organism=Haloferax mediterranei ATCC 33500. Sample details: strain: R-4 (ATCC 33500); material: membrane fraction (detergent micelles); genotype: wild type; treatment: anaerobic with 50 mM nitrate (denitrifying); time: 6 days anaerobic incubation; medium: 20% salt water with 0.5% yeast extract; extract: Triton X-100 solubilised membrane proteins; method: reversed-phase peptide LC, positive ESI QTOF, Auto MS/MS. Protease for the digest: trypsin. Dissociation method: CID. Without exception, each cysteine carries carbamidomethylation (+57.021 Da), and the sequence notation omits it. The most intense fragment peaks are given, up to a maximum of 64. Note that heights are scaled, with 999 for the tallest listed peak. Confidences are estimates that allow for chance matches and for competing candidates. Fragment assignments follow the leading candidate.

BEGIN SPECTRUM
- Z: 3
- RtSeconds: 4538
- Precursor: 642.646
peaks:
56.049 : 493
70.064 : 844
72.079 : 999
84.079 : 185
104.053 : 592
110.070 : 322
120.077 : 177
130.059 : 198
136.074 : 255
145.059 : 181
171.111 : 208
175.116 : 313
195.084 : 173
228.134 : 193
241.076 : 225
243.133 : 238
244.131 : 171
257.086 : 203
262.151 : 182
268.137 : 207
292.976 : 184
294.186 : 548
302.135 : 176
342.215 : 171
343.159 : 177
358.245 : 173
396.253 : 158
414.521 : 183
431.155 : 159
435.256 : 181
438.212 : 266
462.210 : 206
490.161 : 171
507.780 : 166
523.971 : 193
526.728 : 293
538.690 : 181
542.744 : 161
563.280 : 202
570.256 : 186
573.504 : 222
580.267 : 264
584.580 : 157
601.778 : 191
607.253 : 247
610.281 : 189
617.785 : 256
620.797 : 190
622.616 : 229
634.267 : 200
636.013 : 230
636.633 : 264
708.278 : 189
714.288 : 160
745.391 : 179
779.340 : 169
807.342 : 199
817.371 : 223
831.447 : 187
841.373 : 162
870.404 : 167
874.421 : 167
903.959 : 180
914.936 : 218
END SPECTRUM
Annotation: 72.079 (imm V), 120.077 (imm F), 175.116 (y1), 262.151 (y2), 526.728 (y9++), 636.633 (precursor-H2O+++), 745.391 (b7), 874.421 (b8)
Leading candidate: QIIAGDFEVDLDTSCSR
Confidence: toss-up
Close rivals: none